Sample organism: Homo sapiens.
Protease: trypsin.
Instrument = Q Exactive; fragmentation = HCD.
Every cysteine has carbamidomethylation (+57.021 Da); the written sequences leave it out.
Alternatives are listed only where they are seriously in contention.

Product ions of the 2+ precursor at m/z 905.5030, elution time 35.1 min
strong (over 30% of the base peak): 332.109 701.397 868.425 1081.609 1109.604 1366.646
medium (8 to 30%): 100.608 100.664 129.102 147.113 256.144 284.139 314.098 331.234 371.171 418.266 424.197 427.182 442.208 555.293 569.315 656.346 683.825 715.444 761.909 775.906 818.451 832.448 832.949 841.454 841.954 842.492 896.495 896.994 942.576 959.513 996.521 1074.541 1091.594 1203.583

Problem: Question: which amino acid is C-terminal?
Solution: Lysine (K).

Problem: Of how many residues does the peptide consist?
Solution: Its length is 16 residues.

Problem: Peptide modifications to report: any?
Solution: No.

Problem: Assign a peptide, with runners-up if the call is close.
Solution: GRQNISPDKIPWSALK
Confidence: 0.99
Next best: none

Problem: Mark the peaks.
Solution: 147.11 (y1), 331.23 (y3), 418.27 (y4), 701.40 (y6), 942.58 (y8), 569.32 (b5), 656.35 (b6), 868.43 (b8), 996.52 (b9), 1109.60 (b10), 775.91 (b14++), 832.45 (b15++), 129.10 (y1-H2O), 1091.59 (b10-H2O), 1081.61 (a10), 896.50 (precursor-H2O++), 896.99 (precursor-NH3++), 256.14 (internal PW-CO), 284.14 (internal PW), 371.17 (internal PWS), 442.21 (internal PWSA), 555.29 (internal PWSAL), 832.95 (b15++ isotope)